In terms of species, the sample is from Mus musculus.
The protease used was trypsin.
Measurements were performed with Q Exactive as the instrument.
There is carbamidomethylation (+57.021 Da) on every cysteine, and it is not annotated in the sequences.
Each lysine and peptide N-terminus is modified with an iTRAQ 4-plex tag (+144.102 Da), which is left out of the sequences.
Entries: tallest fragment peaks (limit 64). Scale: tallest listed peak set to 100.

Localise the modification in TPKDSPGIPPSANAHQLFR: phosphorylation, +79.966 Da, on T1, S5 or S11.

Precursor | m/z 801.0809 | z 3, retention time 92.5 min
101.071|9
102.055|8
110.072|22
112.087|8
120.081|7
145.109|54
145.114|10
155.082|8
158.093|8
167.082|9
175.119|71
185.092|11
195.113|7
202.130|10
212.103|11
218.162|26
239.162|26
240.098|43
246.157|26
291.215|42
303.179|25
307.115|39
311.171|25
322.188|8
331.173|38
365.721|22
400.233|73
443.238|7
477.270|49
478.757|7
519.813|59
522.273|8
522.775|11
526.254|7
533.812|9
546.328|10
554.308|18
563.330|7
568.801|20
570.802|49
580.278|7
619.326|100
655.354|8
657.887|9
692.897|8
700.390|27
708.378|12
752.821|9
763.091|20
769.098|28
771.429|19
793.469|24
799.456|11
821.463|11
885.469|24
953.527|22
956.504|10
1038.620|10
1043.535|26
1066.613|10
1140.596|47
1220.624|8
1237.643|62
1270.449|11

S5 is the site: TPKDS[Phospho]PGIPPSANAHQLFR. The observation of b1 at 246.157 and b4++ at 365.721 is consistent with S5 and inconsistent with T1. S5 accounts for y10++ at 570.802, y11++ at 619.326 and y11 at 1237.643, which S11 cannot do.

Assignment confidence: 0.99
Fragment ions:
- 175.119: y1 +R
- 322.188: y2 +F
- 563.330: y4 +QL
- 700.390: y5 +H
- 771.429: y6 +A
- 885.469: y7 +N
- 443.238: y7++
- 956.504: y8 +A
- 478.757: y8++
- 1043.535: y9 +S
- 522.273: y9++
- 1140.596: y10 +P
- 570.802: y10++
- 1237.643: y11 +P
- 619.326: y11++
- 246.157: b1 +T
- 365.721: b4++ +PKD
- 526.254: b7++ +S[Phospho]PG
- 158.093: y1-NH3
- 1220.624: y11-NH3
- 799.456: b5-H3PO4
- 400.233: b5-H3PO4++
- 953.527: b7-H3PO4
- 477.270: b7-H3PO4++
- 1066.613: b8-H3PO4
- 533.812: b8-H3PO4++
- 218.162: a1
- 155.082: PG internal
- 167.082: PS-H2O internal
- 185.092: PS internal
- 195.113: PP internal
- 101.071: Q immonium
- 110.072: H immonium
- 112.087: R-NH3 immonium
- 120.081: F immonium
- 145.109: tag ion